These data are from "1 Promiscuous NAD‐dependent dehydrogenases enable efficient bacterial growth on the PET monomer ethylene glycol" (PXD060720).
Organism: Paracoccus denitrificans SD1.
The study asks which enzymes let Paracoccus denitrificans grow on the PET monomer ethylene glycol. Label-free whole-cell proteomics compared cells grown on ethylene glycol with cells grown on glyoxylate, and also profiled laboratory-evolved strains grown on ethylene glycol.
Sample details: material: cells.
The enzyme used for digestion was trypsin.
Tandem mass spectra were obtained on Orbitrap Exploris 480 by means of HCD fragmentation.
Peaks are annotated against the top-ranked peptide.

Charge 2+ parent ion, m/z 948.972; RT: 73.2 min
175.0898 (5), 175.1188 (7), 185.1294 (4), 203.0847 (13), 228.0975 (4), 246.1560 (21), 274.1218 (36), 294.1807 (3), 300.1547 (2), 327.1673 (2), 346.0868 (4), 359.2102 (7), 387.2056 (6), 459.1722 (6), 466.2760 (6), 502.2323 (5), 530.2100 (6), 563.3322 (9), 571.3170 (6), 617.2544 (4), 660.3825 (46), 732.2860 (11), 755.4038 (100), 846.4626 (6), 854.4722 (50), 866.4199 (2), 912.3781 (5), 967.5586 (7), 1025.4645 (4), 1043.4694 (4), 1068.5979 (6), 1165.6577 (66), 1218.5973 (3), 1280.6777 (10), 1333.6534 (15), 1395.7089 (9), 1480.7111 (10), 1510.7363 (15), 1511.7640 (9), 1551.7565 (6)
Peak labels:
ion	m/z
y1 +R	175.1188
y2 +A	246.1560
y5 +PLD	571.3170
y7 +PS	755.4038
y8 +V	854.4722
y9 +I	967.5586
y10 +T	1068.5979
y11 +P	1165.6577
y12 +D	1280.6777
y13 +D	1395.7089
y14 +D	1510.7363
b2 +MA	203.0847
b3 +A	274.1218
b4 +L	387.2056
b5 +D	502.2323
b6 +D	617.2544
b7 +D	732.2860
b10 +PTI	1043.4694
b9-H2O	912.3781
b10-H2O	1025.4645
a2	175.0898
a4	359.2102
int(AL)	185.1294
int(ALD)	300.1547
int(DDD)	346.0868
int(LDDD)	459.1722
Rank 1: MAALDDDPTIVPSPLDAR (0.99)
Theoretical neutral mass: 1895.9299 Da
Share of listed intensity explained: 76%
Cleavages seen: 13 of 17
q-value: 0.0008
Protein match: AIPR protein (Pden_2090, A1B3T8)
Protein's organism: Paracoccus denitrificans
Measured neutral mass: 1895.929 Da
Order taken from the database: M1-A2, P12-S13, P14-D16